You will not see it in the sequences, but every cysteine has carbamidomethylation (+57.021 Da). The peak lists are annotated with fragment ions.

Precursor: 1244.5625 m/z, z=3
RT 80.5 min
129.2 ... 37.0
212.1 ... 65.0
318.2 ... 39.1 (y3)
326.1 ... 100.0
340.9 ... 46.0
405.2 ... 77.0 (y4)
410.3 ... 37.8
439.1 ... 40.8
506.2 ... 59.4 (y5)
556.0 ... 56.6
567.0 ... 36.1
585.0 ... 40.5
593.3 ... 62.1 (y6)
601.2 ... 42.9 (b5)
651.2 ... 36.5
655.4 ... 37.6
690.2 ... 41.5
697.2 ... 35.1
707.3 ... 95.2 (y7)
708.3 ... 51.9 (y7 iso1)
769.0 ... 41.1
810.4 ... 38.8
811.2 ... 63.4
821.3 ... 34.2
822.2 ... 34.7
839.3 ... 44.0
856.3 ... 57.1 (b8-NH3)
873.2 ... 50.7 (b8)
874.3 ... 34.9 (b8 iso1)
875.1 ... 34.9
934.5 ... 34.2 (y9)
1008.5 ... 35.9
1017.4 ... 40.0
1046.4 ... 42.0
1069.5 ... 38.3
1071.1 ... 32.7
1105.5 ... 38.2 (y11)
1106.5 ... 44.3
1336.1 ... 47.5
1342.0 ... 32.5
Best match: NNENESNAITPNNIQQDNSVSNDNGNNINSTSNGK, probability 90%
Modified residues: none
Chemical formula: C144H231N51O66
Precursor error: +9.9 ppm
Backbone bonds with an ion: 9 of 34
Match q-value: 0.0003
Protein match: GTP-binding protein RHO3 (RHO3, Q00245)
Location: 134-168
Protein's organism: Saccharomyces cerevisiae
Precursor neutral mass: 3730.666 Da

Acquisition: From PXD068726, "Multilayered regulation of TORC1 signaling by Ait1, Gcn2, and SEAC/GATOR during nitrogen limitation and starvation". The sample originates from Saccharomyces cerevisiae. The protease here was trypsin. The instrument was Orbitrap Fusion Lumos. The fragment scans are low resolution (about ±0.5 m/z).